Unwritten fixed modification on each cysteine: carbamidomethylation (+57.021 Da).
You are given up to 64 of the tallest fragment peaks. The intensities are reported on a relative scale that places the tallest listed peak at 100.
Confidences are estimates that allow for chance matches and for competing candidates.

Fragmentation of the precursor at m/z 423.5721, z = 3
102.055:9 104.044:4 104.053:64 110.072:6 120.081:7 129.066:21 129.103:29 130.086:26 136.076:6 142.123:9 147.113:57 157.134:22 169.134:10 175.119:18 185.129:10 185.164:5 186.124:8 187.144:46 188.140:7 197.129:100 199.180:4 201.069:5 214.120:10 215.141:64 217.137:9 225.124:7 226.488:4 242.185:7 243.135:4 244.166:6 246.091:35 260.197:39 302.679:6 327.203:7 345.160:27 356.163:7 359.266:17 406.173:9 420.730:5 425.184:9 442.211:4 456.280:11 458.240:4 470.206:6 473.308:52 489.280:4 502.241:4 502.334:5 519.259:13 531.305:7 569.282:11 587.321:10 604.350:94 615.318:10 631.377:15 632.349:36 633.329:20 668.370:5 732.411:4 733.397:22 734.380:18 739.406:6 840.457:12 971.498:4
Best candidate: LALMTAHSLSPK
Probability correct: 0.99
Also possible: n/a
Modified residues: none
Calculated mass: 1267.6958 Da
Error: -1.1 ppm
Backbone bonds with an ion: 8 of 11
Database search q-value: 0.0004
Protein: Cell division control protein 53 (CDC53, Q12018)
Protein positions: 366-377
Organism: Saccharomyces cerevisiae
Ion assignments:
147.113: y1
244.166: y2
531.305: y5
668.370: y6
739.406: y7
840.457: y8
420.730: y8++
971.498: y9
185.129: b2
129.103: y1-H2O
130.086: y1-NH3
157.134: a2
104.053: immonium M
110.072: immonium H

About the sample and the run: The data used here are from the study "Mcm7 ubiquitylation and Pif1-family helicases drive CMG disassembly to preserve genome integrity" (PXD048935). This sample is of Saccharomyces cerevisiae origin. Sample conditions: strain: W303 background; material: cell extract immunoprecipitate; time: mid S-phase; extract: IgG immunoprecipitation, gel lane cut into 40 slices. The digest was prepared with trypsin. Instrument for these spectra: Orbitrap Exploris 480.